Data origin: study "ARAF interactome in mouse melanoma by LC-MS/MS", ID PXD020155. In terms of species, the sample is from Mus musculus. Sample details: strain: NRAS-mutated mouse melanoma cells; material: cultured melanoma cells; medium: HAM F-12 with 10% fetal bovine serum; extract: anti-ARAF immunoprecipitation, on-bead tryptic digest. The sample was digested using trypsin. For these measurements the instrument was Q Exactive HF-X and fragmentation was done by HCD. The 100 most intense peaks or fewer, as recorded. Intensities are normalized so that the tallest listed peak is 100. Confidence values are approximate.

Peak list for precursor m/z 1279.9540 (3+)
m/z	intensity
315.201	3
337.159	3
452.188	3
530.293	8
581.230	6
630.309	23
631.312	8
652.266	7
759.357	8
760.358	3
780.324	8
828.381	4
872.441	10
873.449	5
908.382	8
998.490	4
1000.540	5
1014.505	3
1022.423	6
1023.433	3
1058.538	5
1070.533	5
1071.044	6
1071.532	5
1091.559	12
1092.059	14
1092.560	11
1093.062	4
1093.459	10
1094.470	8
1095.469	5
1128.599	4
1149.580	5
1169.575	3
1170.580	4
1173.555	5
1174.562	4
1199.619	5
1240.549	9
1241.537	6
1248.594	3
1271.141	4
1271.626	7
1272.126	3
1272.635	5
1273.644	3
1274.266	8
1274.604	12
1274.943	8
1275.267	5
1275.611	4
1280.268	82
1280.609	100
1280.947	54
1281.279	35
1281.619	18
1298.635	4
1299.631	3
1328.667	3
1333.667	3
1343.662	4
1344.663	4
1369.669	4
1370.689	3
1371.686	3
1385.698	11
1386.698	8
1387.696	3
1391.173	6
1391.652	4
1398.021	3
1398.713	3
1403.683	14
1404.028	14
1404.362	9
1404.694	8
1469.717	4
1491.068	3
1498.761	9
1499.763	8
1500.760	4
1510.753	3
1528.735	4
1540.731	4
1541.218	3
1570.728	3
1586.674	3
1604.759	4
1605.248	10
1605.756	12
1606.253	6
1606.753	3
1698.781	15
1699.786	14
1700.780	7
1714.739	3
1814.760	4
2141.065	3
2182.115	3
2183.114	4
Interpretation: EQTRTPDEVLEAEAEPKAEEELAVDSVLEPEQEK
How sure: probable
Modified residues: none
Monoisotopic mass: 3836.8327 Da
Mass error: +1.9 ppm
Cleavages seen: 13 of 33
From protein: Eukaryotic translation initiation factor 4 gamma 3 (Eif4g3, Q80XI3)
Position in protein: 509-542
Protein's organism: Mus musculus
Precursor neutral mass: 3836.840 Da
Stretches of unproven order: E1-D7, E8-V9, A14-E15, P16-L22, A23-V24, S26-V27, P30-K34
Annotation: [(630.31, "y5"), (759.36, "y6"), (872.44, "y7"), (1058.54, "y9"), (1173.56, "y10"), (1343.66, "y12"), (1070.53, "y19²⁺"), (1170.58, "y21²⁺"), (1391.65, "y25²⁺"), (828.38, "b7"), (1169.58, "b10"), (1298.64, "b11"), (1369.67, "b12"), (1698.78, "b15"), (1604.76, "b29²⁺"), (1274.27, "p-NH3³⁺"), (631.31, "y5 M+1"), (760.36, "y6 M+1"), (873.45, "y7 M+1"), (1071.04, "y19²⁺ M+1"), (1174.56, "y10 M+1"), (1274.60, "p-NH3³⁺ M+1"), (1274.94, "p-NH3³⁺ M+2"), (1275.27, "p-NH3³⁺ M+3"), (1299.63, "b11 M+1"), (1344.66, "y12 M+1"), (1605.25, "b29²⁺ M+1"), (1605.76, "b29²⁺ M+2"), (1606.25, "b29²⁺ M+3"), (1699.79, "b15 M+1"), (1700.78, "b15 M+2")]